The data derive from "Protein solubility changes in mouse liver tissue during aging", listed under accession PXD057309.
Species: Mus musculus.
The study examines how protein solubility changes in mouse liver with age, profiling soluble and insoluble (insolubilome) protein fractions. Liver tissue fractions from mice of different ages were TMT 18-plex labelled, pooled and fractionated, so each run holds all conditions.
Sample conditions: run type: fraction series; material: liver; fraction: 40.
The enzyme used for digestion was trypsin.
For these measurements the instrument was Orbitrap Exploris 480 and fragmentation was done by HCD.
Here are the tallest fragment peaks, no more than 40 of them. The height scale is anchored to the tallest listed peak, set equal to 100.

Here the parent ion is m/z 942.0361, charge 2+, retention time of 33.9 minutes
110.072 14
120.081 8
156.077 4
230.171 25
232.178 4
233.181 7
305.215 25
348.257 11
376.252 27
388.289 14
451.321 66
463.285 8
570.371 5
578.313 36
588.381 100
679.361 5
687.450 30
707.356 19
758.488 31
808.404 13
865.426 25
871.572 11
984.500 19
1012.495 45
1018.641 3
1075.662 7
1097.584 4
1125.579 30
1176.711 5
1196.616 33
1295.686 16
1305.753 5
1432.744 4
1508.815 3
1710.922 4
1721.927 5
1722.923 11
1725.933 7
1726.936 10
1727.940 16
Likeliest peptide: (tmtpro)-ASDETGFIAVHK(tmtpro), probability 0.99
PTMs: a TMTpro tag on the N-terminus and a TMTpro tag on K12 | Calculated monoisotopic mass: 1882.0446 Da | Precursor mass error: +6.9 ppm | Intensity explained: 85% | Backbone bonds with an ion: 11 of 11 | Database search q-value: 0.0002 | Taxon: Mus musculus | Residues whose order the peaks leave open: none
Matched peaks:
110.072 14 imm(H)
120.081 8 imm(F)
156.077 4 n/a
230.171 25 n/a
232.178 4 n/a
233.181 7 n/a
305.215 25 cleaved tag
348.257 11 a1
376.252 27 b1
388.289 14 n/a
451.321 66 y1
463.285 8 b2
570.371 5 y2-H2O
578.313 36 b3
588.381 100 y2
679.361 5 a4
687.450 30 y3
707.356 19 b4
758.488 31 y4
808.404 13 b5
865.426 25 b6
871.572 11 y5
984.500 19 a7
1012.495 45 b7
1018.641 3 y6
1075.662 7 y7
1097.584 4 a8
1125.579 30 b8
1176.711 5 y8
1196.616 33 b9
1295.686 16 b10
1305.753 5 y9
1432.744 4 b11
1508.815 3 n/a
1710.922 4 n/a
1721.927 5 n/a
1722.923 11 n/a
1725.933 7 n/a
1726.936 10 n/a
1727.940 16 n/a